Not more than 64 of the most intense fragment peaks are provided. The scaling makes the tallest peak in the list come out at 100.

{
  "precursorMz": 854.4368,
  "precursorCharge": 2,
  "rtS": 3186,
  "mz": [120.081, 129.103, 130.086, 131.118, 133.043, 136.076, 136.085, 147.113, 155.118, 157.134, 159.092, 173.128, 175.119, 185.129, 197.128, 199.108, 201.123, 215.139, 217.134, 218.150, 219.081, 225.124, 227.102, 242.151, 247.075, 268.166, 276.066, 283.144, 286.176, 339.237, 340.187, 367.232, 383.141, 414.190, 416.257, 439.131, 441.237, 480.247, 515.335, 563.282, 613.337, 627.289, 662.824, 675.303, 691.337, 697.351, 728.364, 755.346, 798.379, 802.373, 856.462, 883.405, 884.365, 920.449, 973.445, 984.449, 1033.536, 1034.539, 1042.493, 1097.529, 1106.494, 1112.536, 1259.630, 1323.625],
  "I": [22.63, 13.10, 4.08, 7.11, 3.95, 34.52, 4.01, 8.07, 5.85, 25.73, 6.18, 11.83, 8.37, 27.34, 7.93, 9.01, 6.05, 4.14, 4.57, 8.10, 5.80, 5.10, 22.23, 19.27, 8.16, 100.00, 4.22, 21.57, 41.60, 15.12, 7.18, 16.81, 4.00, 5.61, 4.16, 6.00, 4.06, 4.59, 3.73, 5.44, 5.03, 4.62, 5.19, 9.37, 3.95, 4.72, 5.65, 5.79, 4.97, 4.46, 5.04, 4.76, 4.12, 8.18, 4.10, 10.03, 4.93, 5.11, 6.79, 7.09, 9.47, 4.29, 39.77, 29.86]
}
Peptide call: ALTVPELTQQM[Oxidation]FDAK, medium; or AITVPELTQQM[Oxidation]FDAK, very low
Fragment ions for the first candidate: 147.113 -> y_1, 218.150 -> y_2, 480.247 -> y_4, 627.289 -> y_5, 755.346 -> y_6, 883.405 -> y_7, 984.449 -> y_8, 1097.529 -> y_9, 1323.625 -> y_11, 185.129 -> b_2, 286.176 -> b_3, 129.103 -> y_1-H2O, 130.086 -> y_1-NH3, 201.123 -> y_2-NH3, 563.282 -> y_5-CH4SO, 920.449 -> y_8-CH4SO, 1033.536 -> y_9-CH4SO, 1259.630 -> y_11-CH4SO, 268.166 -> b_3-H2O, 367.232 -> b_4-H2O, 157.134 -> a_2, 197.128 -> internal-VP, 199.108 -> internal-PE-CO, 215.139 -> internal-LT, 227.102 -> internal-PE, 340.187 -> internal-PEL, 441.237 -> internal-PELT, 697.351 -> internal-PELTQQ, 120.081 -> imm F, 1034.539 -> y_9-CH4SO M+1

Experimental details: Organism: Elysia crispata. Sample conditions: material: mucus; time: adult. Enzyme used for proteolysis: trypsin. The spectra come from Q Exactive, and fragmentation was by HCD.